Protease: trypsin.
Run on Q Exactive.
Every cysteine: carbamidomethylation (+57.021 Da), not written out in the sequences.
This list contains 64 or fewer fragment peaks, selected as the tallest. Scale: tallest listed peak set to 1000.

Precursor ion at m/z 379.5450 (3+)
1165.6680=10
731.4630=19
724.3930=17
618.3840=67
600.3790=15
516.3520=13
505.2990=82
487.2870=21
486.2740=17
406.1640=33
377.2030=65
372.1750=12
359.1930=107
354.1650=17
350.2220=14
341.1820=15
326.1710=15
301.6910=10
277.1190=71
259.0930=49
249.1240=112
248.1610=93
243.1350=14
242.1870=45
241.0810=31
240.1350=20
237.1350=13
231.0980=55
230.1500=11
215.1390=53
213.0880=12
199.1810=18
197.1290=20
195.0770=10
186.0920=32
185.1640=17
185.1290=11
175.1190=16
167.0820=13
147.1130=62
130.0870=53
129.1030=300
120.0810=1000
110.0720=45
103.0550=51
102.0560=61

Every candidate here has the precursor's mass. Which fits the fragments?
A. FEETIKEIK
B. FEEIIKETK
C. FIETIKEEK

B, namely FEEIIKETK.

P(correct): 99%
Explained peaks:
  102.06 Imm-E
  120.08 Imm-F
  129.10 y1-H2O
  130.09 y1-NH3
  147.11 y1
  213.09 internal ET-H2O
  215.14 internal EI-CO
  230.15 y2-H2O
  231.10 internal ET
  241.08 internal EE-H2O
  242.19 internal IK
  243.14 internal EI
  248.16 y2
  249.12 a2
  259.09 internal EE
  277.12 b2
  354.17 internal EEI-H2O
  359.19 y3-H2O
  372.18 internal EEI
  377.20 y3
  406.16 b3
  486.27 y8-H2O++
  487.29 y4-H2O
  505.30 y4
  600.38 y5-H2O
  618.38 y5
  731.46 y6